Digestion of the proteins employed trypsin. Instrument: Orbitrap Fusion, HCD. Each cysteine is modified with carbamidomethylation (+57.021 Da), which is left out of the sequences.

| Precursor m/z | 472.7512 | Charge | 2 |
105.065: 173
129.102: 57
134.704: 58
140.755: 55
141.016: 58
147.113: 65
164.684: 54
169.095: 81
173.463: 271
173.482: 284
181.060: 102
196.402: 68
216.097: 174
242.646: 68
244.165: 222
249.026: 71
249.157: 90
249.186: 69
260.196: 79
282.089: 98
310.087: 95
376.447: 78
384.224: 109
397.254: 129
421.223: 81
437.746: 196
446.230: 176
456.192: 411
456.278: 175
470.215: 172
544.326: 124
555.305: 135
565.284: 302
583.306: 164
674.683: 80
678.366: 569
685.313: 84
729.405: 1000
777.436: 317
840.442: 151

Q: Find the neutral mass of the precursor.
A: The calculation (m/z − 1.00728) × 2 returns 943.488 Da.

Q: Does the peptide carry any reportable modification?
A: No.

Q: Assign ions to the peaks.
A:
  147.113 y1 +K
  260.196 y2 +I
  397.254 y3 +H
  544.326 y4 +F
  729.405 y6 +GQ
  216.097 b2 +SQ
  685.313 b6
  129.102 y1-H2O
  840.442 y7-NH3
  470.215 GQFH internal

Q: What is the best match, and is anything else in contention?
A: {"SQGQFHIK": 0.98}

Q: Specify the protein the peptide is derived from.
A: Heat shock protein Pss1 (pss1, B6K708), residues 219 to 226.

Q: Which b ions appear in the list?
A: b2 and b6.

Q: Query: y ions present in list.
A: y1, y2, y3, y4 and y6.